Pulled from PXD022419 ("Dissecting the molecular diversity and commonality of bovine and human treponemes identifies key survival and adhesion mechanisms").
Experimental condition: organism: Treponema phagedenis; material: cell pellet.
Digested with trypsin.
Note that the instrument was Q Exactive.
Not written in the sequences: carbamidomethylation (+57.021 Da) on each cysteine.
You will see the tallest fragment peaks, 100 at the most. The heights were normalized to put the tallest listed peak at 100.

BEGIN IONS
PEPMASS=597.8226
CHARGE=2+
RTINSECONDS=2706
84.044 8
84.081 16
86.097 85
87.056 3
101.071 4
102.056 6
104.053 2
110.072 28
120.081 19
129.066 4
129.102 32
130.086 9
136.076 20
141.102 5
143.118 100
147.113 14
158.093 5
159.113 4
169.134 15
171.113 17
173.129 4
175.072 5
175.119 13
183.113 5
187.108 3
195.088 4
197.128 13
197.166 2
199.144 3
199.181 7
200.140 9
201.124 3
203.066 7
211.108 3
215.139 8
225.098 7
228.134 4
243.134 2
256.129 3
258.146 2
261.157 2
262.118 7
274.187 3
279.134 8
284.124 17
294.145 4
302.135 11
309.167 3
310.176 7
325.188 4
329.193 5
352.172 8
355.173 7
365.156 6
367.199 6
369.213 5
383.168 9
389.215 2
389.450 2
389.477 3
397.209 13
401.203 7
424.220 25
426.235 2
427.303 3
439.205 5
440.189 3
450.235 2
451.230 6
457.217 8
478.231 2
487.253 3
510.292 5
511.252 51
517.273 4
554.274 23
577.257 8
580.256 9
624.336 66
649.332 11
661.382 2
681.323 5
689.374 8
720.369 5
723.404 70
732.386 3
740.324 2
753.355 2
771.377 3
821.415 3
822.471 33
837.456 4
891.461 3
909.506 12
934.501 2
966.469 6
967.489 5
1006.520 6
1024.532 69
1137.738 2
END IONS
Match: GIDSVVLSGGYK (high)
Mods: none
Formula: C53H87N13O18
Error: +1.2 ppm
Intensity explained: 63%
Measured neutral mass: 1193.631 Da
Stretches of unproven order: G1-I2
What each peak is: 84.08 (imm. K-NH3), 86.10 (imm. L/I), 129.10 (y1-H2O+), 130.09 (y1-NH3+), 136.08 (imm. Y), 143.12 (a2+), 147.11 (y1+), 159.11 (int(SV-CO)), 171.11 (b2+), 173.13 (int(LS-CO)), 175.07 (int(DS-CO)), 183.11 (int(LS-H2O)), 187.11 (int(SV)), 199.14 (int(VV)), 201.12 (int(LS)), 203.07 (int(DS)), 258.15 (a3+), 284.12 (int(DSV-H2O)), 302.14 (int(DSV)), 310.18 (y2+), 367.20 (y3+), 401.20 (int(DSVV)), 424.22 (y4+), 511.25 (y5+), 624.34 (y6+), 723.40 (y7+), 822.47 (y8+), 909.51 (y9+), 1006.52 (y10-H2O+), 1024.53 (y10+)